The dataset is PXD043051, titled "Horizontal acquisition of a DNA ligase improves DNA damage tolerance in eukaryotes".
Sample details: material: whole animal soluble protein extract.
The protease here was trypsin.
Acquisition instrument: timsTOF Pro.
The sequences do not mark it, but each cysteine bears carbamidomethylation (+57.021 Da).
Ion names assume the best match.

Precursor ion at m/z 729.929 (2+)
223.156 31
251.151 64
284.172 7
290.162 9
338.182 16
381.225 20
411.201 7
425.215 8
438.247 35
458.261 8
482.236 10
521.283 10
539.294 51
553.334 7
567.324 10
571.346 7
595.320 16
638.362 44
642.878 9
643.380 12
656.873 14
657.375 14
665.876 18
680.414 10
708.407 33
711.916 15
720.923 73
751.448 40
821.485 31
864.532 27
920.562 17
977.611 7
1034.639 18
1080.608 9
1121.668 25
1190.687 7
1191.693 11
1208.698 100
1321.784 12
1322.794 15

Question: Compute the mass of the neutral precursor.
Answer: The m/z less the proton mass (1.00728), all multiplied by 2, is 1457.843 Da.

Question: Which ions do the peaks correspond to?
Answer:
284.172	y2
381.225	y3
438.247	y4
539.294	y5
638.362	y6
751.448	y7
864.532	y8
977.611	y9
1034.639	y10
1121.668	y11
1208.698	y12
1321.784	y13
251.151	b2
338.182	b3
425.215	b4
482.236	b5
595.320	b6
708.407	b7
821.485	b8
920.562	b9
656.873	b13++
521.283	y5-H2O
1190.687	y12-H2O
223.156	a2
567.324	a6
680.414	a7
720.923	p-H2O++
657.375	b13++ M+1
1191.693	y12-H2O M+1
1322.794	y13 M+1

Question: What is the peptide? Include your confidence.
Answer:
* HLSSGLLLVTGPHK, high

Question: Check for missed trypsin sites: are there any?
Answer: There are none.

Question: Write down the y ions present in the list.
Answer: y2, y3, y4, y5, y6, y7, y8, y9, y10, y11, y12 and y13.